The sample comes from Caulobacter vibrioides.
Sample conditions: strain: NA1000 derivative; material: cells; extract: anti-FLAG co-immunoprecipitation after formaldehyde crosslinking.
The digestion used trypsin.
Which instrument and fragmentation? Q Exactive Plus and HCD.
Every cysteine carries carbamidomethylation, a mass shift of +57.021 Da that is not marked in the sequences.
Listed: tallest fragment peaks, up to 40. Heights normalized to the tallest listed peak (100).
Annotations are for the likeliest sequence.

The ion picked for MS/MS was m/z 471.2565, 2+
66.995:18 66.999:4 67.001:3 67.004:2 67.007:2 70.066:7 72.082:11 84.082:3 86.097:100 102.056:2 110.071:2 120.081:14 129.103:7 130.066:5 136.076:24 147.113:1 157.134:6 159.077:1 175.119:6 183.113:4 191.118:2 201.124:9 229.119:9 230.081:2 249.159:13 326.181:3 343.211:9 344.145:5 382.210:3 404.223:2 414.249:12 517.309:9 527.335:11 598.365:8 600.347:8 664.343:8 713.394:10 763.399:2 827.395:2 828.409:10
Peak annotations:
  343.211 y3
  414.249 y4
  527.335 y5
  598.365 y6
  713.394 y7
  828.409 y8
  229.119 b2
  344.145 b3
  326.181 y3-NH3
  201.124 a2
  70.066 imm P
  86.097 imm L/I
Match: LDDALAPRA
Est. probability: 99%
Mass error: +0.7 ppm; Protein match: Glutamate--tRNA ligase (gltX, Q9A721); Residues: 462-470; Order not shown by the fragments: P7-A9